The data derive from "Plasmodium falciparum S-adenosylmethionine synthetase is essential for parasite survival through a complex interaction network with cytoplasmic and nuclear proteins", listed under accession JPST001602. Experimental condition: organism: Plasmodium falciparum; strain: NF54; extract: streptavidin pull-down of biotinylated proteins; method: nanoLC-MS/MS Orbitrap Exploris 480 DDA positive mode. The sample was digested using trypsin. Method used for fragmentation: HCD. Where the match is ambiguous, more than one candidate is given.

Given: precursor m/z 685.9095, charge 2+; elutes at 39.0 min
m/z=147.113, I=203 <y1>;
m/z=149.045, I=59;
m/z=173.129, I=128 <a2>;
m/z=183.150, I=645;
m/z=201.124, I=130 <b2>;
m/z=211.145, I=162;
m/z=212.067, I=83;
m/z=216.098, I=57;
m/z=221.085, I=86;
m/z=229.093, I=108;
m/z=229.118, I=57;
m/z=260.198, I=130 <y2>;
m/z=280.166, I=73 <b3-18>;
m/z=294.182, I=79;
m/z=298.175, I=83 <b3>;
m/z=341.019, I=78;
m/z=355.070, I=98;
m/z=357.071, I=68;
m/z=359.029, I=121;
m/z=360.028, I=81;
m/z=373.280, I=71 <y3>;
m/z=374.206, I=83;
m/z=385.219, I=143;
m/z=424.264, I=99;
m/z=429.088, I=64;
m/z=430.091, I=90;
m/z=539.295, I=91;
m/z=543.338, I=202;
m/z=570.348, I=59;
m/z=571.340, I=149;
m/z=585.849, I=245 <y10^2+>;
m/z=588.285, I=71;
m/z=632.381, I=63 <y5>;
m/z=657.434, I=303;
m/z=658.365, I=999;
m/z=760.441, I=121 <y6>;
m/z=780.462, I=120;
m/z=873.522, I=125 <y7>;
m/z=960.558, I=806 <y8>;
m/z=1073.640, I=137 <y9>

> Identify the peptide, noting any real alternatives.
{"LSPISLQC[Carbamidomethyl]VLLK": "very high, 99%"}

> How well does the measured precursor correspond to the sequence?
The error is +3.0 ppm, given a calculated m/z of 685.9074.

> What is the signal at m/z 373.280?
The peak at m/z 373.280 is y3: the last 3 residues (LLK), charge 1+.